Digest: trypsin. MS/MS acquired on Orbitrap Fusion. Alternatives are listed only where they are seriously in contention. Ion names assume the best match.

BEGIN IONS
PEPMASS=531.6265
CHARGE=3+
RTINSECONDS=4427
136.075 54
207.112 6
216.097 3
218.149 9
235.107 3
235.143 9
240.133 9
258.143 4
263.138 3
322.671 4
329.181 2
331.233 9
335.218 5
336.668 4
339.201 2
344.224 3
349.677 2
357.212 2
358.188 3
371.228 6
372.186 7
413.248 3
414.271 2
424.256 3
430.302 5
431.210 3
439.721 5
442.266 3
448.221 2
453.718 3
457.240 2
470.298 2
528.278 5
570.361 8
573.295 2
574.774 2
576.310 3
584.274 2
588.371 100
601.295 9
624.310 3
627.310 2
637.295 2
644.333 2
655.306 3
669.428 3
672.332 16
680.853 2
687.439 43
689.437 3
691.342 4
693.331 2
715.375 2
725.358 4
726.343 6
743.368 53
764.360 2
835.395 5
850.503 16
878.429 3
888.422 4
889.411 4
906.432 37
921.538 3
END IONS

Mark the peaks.
136.08 [imm Y]; 207.11 [int. AY-CO]; 216.10 [b2]; 218.15 [y2]; 235.11 [int. AY]; 235.14 [int. YV-CO]; 240.13 [int. VGT-H2O]; 258.14 [int. VGT]; 263.14 [int. YV]; 331.23 [y3]; 335.22 [y7-H2O^2]; 336.67 [b7^2]; 344.22 [y7^2]; 357.21 [int. VGTV]; 371.23 [int. GTVI]; 372.19 [b8^2]; 430.30 [y4]; 453.72 [b9^2]; 570.36 [y6-H2O]; 573.30 [a6]; 584.27 [b6-NH3]; 588.37 [y6]; 601.30 [b6]; 644.33 [a7]; 655.31 [b7-NH3]; 669.43 [y7-H2O]; 672.33 [b7]; 687.44 [y7]; 715.38 [b15-NH3^2]; 725.36 [b8-H2O]; 726.34 [b8-NH3]; 743.37 [b8]; 850.50 [y8]; 878.43 [a9]; 888.42 [b9-H2O]; 889.41 [b9-NH3]; 906.43 [b9]; 921.54 [y9]

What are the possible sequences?
TNDKAAAAYVGTVIAK
P(correct): 99%

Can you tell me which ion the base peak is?
m/z: 588.371 | Ion: y6 | Description: the last 6 residues (GTVIAK), charge 1+